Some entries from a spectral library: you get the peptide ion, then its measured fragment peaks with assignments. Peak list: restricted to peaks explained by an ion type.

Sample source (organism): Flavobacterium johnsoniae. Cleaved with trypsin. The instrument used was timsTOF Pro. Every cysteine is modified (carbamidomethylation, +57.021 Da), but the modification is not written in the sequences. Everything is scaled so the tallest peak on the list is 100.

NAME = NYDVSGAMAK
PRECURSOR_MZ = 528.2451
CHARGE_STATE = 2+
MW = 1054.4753
Product m/z,Rel. Int. %,Ion
778.375,100,y8
663.347,57,y7
564.282,85,y6
562.217,6,b5-NH3
561.234,14,b5-H2O
477.247,15,y5
393.141,30,b3
349.189,21,y3
261.085,8,b2-NH3
Confidence: 99%

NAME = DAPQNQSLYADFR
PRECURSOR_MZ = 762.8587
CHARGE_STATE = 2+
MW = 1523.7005
Product m/z,Rel. Int. %,Ion
1338.643,100,y11
1113.534,9,y9
1017.463,2,b9
1000.428,2,b9-NH3
999.489,8,y8
982.456,3,y8-NH3
871.431,9,y7
723.302,2,b7-H2O
705.346,2,y12 2+
526.222,3,b5
508.252,5,y4
468.217,2,int. PQNQ
437.213,3,y3
322.185,11,y2
226.116,2,int. PQ
Confidence: 99%